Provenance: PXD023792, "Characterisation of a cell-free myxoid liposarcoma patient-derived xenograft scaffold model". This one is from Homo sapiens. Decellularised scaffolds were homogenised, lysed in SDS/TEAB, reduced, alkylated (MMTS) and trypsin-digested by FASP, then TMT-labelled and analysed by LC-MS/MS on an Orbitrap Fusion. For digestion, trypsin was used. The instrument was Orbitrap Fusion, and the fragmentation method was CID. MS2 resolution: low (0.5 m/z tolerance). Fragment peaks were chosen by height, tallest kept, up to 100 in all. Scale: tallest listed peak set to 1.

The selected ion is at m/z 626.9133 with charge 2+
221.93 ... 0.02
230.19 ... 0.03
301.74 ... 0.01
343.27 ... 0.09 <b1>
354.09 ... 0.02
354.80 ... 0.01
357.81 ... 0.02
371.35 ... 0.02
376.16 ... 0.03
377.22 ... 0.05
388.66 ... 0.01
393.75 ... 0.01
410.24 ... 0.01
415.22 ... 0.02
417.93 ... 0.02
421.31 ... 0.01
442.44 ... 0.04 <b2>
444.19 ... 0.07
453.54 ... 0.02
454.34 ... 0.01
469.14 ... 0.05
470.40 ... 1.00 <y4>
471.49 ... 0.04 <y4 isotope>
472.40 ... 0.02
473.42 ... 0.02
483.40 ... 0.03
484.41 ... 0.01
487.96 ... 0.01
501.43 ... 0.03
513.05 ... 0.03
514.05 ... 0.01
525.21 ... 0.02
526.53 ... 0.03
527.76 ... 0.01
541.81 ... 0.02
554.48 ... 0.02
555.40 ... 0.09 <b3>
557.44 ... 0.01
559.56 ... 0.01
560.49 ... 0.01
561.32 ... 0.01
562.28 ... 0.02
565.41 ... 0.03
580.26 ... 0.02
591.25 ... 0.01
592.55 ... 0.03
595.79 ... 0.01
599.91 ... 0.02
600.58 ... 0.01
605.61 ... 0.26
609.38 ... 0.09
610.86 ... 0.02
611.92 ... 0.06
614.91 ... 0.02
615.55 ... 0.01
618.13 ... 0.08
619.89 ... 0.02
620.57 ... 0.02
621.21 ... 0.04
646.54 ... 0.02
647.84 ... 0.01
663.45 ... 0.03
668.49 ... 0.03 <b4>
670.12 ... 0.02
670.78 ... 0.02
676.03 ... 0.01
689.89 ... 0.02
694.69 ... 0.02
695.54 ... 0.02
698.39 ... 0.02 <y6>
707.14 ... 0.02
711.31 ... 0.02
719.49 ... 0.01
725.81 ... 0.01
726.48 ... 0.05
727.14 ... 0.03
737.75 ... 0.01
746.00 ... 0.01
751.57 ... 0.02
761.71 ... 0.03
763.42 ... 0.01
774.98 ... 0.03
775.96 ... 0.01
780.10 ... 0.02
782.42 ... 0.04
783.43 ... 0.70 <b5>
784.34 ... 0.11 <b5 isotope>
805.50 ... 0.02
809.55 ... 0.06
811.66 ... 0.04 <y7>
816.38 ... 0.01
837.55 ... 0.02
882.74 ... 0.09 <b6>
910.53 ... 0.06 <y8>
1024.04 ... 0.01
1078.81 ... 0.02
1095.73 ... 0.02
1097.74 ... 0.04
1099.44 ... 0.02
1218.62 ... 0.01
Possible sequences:
* (+229.16)-IVLLDVPVR (confidence 99%)
Modified residues: a TMT 6/10/11-plex tag on the N-terminus; Chemical formula: C56[13C]4H106N13[15N]O14; Monoisotopic mass: 1251.8117 Da; Explained intensity: 51%; Backbone bonds with an ion: 6 of 8; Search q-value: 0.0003; Protein: Integrin alpha-IIb (ITGA2B, P08514); Location: 766-774; Species: Homo sapiens; Neutral mass: 1251.812 Da; Order not shown by the fragments: P7-R9